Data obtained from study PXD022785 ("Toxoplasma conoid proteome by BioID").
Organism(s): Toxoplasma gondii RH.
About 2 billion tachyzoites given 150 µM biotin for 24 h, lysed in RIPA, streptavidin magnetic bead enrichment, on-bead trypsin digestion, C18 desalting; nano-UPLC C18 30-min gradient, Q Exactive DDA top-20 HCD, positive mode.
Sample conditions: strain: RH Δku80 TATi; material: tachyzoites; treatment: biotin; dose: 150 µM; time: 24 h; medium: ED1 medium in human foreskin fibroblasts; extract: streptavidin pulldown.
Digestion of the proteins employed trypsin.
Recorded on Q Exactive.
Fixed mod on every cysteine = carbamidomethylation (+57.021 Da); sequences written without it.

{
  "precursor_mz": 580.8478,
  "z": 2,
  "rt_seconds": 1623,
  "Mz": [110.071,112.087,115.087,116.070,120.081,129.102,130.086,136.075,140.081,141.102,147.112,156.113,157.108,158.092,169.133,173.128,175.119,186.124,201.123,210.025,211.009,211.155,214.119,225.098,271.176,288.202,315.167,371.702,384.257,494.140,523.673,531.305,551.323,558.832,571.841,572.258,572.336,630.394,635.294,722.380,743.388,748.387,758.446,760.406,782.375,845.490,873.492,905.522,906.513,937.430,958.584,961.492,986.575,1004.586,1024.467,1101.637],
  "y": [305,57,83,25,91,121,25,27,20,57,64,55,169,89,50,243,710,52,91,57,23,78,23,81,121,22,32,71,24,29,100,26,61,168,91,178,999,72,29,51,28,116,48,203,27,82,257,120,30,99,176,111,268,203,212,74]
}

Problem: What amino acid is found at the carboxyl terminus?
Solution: Arginine, symbol R.

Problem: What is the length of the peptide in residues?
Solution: Length: 10 residues.

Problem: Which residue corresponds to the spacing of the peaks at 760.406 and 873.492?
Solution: Difference 113.086, in line with leucine or isoleucine (L/I) (residue mass 113.084).

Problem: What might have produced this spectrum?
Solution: RVFQGTALLR
Certainty: 99%

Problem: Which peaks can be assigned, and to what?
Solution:
- 112.09: imm. R-NH3
- 120.08: imm. F
- 157.11: y1-H2O
- 158.09: y1-NH3
- 175.12: y1
- 271.18: y2-NH3
- 288.20: y2
- 371.70: b7-H2O^2
- 384.26: y3-NH3
- 531.31: b4
- 571.84: parent-H2O^2
- 572.34: parent-NH3^2
- 630.39: y6
- 743.39: b7-NH3
- 758.45: y7
- 760.41: b7
- 873.49: b8
- 905.52: y8
- 958.58: a9
- 986.58: b9
- 1004.59: y9

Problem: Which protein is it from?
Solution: 40S ribosomal protein S9, putative (BN1205_003310, B9PQU8), residues 69 to 78.

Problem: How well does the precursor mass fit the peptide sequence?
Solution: The deviation from the calculated m/z of 580.8486 is -1.3 ppm.

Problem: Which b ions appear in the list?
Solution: b4, b7, b8 and b9.